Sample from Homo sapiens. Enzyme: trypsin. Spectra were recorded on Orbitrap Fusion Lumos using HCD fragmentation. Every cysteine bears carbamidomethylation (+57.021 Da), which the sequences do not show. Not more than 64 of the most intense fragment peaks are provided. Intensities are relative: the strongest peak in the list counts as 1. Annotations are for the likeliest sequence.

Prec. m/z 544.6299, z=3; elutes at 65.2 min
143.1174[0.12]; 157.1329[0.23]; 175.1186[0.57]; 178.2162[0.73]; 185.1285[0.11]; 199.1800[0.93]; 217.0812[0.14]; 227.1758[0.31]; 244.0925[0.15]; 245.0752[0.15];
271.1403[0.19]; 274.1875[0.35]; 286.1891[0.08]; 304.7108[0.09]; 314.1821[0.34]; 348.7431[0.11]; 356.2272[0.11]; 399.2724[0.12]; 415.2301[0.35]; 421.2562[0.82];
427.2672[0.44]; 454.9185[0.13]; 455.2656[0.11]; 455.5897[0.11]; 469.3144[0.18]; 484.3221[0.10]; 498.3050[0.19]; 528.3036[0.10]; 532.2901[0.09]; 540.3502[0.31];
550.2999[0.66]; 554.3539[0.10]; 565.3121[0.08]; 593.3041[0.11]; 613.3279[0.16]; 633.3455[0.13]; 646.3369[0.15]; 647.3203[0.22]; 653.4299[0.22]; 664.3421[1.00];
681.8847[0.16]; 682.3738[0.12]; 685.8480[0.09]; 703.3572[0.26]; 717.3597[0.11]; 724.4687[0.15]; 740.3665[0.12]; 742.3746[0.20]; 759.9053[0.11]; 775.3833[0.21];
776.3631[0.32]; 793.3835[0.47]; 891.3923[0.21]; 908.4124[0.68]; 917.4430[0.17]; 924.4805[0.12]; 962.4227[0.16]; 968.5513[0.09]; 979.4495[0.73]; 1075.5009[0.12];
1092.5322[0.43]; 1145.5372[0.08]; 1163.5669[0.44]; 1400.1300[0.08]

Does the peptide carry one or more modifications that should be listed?
Yes, the peptide bears a diglycine remnant of ubiquitin on K3.

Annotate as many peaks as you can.
175.12 (y1) | 274.19 (y2) | 421.26 (y3) | 550.30 (y4) | 664.34 (y5) | 793.38 (y6) | 908.41 (y7) | 979.45 (y8) | 1092.53 (y9) | 1163.57 (y10) | 703.36 (y11^2) | 759.91 (y12^2) | 227.18 (b2) | 469.31 (b3) | 540.35 (b4) | 653.43 (b5) | 724.47 (b6) | 532.29 (y4-H2O) | 646.34 (y5-H2O) | 647.32 (y5-NH3) | 776.36 (y6-NH3) | 891.39 (y7-NH3) | 962.42 (y8-NH3) | 1075.50 (y9-NH3) | 199.18 (a2) | 157.13 (int(AL-CO)) | 185.13 (int(AL)) | 217.08 (int(DE-CO)) | 244.09 (int(EN)) | 245.08 (int(DE)) | 286.19 (int(K(+114.04)A-CO)) | 314.18 (int(K(+114.04)A)) | 356.23 (int(LK(+114.04))) | 427.27 (int(LK(+114.04)A)) | 498.31 (int(K(+114.04)ALA))

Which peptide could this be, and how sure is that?
ILK(+114.04)ALADENEFVR (99%)